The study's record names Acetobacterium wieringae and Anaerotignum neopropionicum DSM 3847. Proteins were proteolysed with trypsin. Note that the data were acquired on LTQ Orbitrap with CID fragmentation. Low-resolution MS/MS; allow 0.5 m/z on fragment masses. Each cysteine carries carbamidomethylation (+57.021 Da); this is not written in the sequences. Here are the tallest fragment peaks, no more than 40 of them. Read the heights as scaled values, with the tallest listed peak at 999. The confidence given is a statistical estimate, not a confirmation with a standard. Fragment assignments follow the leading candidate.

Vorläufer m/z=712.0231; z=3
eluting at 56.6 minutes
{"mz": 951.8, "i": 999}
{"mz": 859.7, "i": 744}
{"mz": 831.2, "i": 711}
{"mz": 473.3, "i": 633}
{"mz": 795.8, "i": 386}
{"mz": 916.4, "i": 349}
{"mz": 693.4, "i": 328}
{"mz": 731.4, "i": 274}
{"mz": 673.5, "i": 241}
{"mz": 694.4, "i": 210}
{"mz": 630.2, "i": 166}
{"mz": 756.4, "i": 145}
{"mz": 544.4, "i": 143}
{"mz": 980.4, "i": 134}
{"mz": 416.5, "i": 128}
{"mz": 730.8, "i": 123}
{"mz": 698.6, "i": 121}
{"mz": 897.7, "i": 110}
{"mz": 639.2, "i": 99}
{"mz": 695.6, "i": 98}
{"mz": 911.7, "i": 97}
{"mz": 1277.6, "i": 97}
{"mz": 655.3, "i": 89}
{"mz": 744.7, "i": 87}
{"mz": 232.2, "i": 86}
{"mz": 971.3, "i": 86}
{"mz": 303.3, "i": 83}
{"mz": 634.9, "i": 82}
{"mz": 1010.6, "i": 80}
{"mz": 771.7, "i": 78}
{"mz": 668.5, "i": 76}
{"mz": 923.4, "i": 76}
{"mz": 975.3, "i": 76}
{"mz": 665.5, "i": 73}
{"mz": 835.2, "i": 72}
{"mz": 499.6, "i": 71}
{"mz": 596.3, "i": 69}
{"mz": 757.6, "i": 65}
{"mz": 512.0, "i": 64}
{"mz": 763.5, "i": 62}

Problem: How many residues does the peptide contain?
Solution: It has 21 residues.

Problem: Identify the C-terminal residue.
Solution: Arginine, R.

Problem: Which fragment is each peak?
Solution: 232.2 [y2], 303.3 [y3], 416.5 [y4], 473.3 [y5], 544.4 [y6], 639.2 [b12++], 655.3 [y7-H2O], 673.5 [y7], 731.4 [b14++], 744.7 [y8], 756.4 [b7], 757.6 [b7 13C], 795.8 [b15++], 831.2 [b16++], 859.7 [b17++ or y17++], 916.4 [b18++], 951.8 [b19++], 980.4 [b20++], 1010.6 [y20++], 1277.6 [b12]

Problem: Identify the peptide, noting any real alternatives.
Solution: NSVDNLISDATM[+15.9949]LAEAGIAGR
Match confidence: 99%

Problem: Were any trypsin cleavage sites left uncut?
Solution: None were missed.